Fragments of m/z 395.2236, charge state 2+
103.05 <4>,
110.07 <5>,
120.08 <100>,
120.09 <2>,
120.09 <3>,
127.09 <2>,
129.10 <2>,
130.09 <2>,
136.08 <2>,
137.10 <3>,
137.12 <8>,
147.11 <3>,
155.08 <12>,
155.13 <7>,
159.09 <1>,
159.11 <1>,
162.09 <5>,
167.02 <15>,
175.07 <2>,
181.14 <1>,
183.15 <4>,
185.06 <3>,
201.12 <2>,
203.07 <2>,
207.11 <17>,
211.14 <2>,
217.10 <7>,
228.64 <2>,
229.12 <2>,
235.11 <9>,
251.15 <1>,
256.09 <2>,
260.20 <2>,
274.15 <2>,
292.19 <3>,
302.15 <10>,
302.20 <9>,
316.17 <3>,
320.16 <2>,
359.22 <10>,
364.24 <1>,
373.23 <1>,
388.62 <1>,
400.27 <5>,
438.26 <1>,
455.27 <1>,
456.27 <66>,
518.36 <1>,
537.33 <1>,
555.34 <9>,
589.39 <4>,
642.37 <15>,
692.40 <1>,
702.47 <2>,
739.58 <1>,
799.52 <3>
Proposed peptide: FSVPGFK[Label:13C(6)15N(2)] (very high, 99%)
Modifications: a heavy SILAC label on K7 | Precursor error: +1.8 ppm | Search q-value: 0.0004 | Organism: Homo sapiens | Observed mass: 788.433 Da
Ion assignments: 120.08 is Imm-F; 127.09 is internal PG-CO; 137.12 is y1-H2O; 155.08 is internal PG; 155.13 is y1; 207.11 is a2; 217.10 is b2-H2O; 228.64 is y4++; 235.11 is b2; 302.15 is internal PGF; 302.20 is y2; 316.17 is b3-H2O; 359.22 is y3; 456.27 is y4; 555.34 is y5; 642.37 is y6

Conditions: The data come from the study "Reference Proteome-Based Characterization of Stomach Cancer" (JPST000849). Sampled organism(s): Homo sapiens. Recorded for this sample: strain: SNU-16; material: cells; health: stomach cancer; fraction: fraction 6. The proteins had been digested by trypsin. Spectra from Q Exactive, fragmentation method HCD.